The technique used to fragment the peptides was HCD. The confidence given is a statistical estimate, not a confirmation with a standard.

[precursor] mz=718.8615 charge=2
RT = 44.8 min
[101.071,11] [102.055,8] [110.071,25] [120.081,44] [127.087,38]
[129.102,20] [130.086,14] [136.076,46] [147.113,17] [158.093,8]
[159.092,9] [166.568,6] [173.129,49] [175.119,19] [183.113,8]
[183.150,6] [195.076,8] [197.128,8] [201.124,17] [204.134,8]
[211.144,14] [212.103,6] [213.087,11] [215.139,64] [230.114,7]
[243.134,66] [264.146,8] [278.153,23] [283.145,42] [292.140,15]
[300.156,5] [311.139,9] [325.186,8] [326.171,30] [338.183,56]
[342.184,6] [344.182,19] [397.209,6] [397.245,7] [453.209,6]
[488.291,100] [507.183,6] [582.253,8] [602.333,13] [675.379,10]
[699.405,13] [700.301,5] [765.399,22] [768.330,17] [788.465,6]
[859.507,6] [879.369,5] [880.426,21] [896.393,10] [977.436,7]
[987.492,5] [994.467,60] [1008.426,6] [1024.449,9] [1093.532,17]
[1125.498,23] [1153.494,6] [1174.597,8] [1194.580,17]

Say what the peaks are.
147.113 y1+ +K | 278.153 y2+ +M | 488.291 y4+ +PL | 602.333 y5+ +N | 765.399 y6+ +Y | 880.426 y7+ +D | 994.467 y8+ +N | 1093.532 y9+ +V | 1194.580 y10+ +T | 243.134 b2+ +LE | 344.182 b3+ +T | 129.102 y1-H2O+ | 130.086 y1-NH3+ | 977.436 y8-NH3+ | 326.171 b3-H2O+ | 215.139 a2+ | 173.129 internal TV-CO | 183.113 internal TV-H2O | 183.150 internal PL-CO | 201.124 internal TV | 211.144 internal PL | 212.103 internal NP | 325.186 internal NPL | 342.184 internal PLM | 507.183 internal NDYN | 102.055 imm. E | 136.076 imm. Y

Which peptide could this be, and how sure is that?
LETVNDYNPLMK (99%)